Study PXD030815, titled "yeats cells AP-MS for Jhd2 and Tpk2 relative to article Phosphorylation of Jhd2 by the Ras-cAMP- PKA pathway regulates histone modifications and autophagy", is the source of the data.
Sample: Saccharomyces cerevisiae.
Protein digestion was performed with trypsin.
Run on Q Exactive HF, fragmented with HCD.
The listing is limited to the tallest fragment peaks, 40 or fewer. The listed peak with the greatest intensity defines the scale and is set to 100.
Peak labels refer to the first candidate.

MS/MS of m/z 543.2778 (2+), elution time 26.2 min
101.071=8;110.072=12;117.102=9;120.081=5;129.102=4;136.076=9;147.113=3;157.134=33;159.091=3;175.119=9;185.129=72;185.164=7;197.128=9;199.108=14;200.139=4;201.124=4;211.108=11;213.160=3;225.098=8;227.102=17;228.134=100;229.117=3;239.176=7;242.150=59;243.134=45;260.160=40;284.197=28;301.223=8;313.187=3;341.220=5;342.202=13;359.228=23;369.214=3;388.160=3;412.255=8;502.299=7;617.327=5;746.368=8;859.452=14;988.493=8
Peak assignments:
b(2)	227.102
y(7)	859.452
a(2)	199.108
y(1)	175.119
y(8)	988.493
y(6)	746.368
y(4)	502.299
y(5)	617.327
Suggested sequence: PEIEDLVDR
Estimated confidence: very likely
Close rivals: none in contention
PTMs: none
Elemental formula: C46H76N12O18
Error: +0.9 ppm
Share of listed intensity explained: 13%
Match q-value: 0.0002
Source protein: Large ribosomal subunit protein uL10 (RPP0, P05317)
Residues: 258-266
Organism: Saccharomyces cerevisiae
Specificity: one end was not made by the enzyme
Residues the ladder does not order: L6-D8